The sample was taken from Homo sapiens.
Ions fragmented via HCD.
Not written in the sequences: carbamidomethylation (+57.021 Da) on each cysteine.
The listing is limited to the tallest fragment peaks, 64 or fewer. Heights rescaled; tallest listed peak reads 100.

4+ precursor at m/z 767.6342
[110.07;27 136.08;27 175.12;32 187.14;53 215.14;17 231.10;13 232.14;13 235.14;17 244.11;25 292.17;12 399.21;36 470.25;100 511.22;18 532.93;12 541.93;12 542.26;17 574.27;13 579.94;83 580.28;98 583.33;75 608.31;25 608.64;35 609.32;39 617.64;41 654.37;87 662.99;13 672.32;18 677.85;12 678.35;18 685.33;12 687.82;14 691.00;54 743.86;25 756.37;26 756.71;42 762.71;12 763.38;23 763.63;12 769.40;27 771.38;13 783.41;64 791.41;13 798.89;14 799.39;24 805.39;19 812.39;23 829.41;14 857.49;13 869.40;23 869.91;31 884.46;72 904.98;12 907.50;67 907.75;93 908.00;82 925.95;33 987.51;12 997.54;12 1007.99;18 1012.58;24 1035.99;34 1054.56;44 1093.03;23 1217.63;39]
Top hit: ASSHQFLSTHYNLHNLYGLTEAIASHR
Conf.: 0.99
Alternatives: none
Elemental formula: C136H203N41O41; Calculated monoisotopic mass: 3066.5060 Da; Matched intensity: 62%; Cleavages seen: 16 of 26; Protein: Lysosomal alpha-glucosidase (GAA, P10253); Protein positions: 559-585
Identified fragments:
mz,ion
470.25,y4
580.28,b15+++ 13C
654.37,y6
579.94,b15+++
583.33,y5
884.46,y8
783.41,y7
691.00,b18+++
187.14,internal-LT-CO
1054.56,y10
617.64,b16+++
1217.63,y11
399.21,y3
1035.99,b18++
925.95,b16++
175.12,y1
110.07,imm. H
136.08,imm. Y
743.86,b13++
763.38,precursor-NH3++++
812.39,b14++
869.40,b15++
805.39,b21+++
511.22,b5
542.26,b14+++ 13C
215.14,internal-LT
231.10,internal-TE
771.38,b7
791.41,y14++
997.54,y9
763.63,precursor-NH3++++ 13C
541.93,b14+++
292.17,y5++
904.98,y16++